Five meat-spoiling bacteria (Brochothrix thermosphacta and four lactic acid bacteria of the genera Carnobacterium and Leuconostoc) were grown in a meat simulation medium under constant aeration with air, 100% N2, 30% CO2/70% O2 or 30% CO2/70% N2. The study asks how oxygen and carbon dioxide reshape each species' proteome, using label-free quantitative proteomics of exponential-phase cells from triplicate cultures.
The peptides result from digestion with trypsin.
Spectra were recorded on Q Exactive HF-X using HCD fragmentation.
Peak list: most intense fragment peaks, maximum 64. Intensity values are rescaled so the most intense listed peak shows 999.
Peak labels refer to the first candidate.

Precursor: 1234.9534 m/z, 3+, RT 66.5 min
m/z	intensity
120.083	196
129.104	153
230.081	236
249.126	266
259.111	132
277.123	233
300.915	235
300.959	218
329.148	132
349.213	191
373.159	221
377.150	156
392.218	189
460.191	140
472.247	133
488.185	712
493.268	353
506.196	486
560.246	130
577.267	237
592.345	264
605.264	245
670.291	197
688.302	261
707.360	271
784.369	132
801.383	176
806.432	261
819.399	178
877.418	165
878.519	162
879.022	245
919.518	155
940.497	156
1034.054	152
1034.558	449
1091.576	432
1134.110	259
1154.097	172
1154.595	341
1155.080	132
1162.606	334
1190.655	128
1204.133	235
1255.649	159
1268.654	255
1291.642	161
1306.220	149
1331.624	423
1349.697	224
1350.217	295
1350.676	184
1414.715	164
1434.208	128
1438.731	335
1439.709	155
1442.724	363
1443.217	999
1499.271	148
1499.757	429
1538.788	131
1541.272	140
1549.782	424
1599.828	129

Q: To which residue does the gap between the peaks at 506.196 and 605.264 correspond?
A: Gap of 99.068 observed, consistent with residue mass 99.068 for valine (V).

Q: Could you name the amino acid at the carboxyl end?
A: Lysine, symbol K.

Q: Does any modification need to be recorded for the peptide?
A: Nope.

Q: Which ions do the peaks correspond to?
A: imm F at 120.08; y1-H2O at 129.10; ND internal at 230.08; a2 at 249.13; b2-H2O at 259.11; b2 at 277.12; NDV internal at 329.15; b3-H2O at 373.16; FND internal at 377.15; y4 at 392.22; b4-H2O at 488.19; y5 at 493.27; b4 at 506.20; a5 at 577.27; y6 at 592.35; b5 at 605.26; b6-H2O at 688.30; y7 at 707.36; b7-H2O at 801.38; y8 at 806.43; b7 at 819.40; y9 at 919.52; y18²⁺ at 940.50; y10 at 1034.56; y11 at 1091.58; y22²⁺ at 1154.10; y22²⁺ isotope at 1154.60; y12 at 1162.61; y13 at 1291.64; y25²⁺ at 1349.70; y27-NH3²⁺ at 1434.21; y14 at 1438.73; y27²⁺ at 1442.72; y27²⁺ isotope at 1443.22; y28²⁺ at 1499.27; y29-NH3²⁺ at 1541.27; y29²⁺ at 1549.78

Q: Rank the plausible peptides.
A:
#1 EFNDVTLGEYEVGQEIKVDVFEAGDIVDVTGTSK, 99%

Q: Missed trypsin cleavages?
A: 1 found, after K17.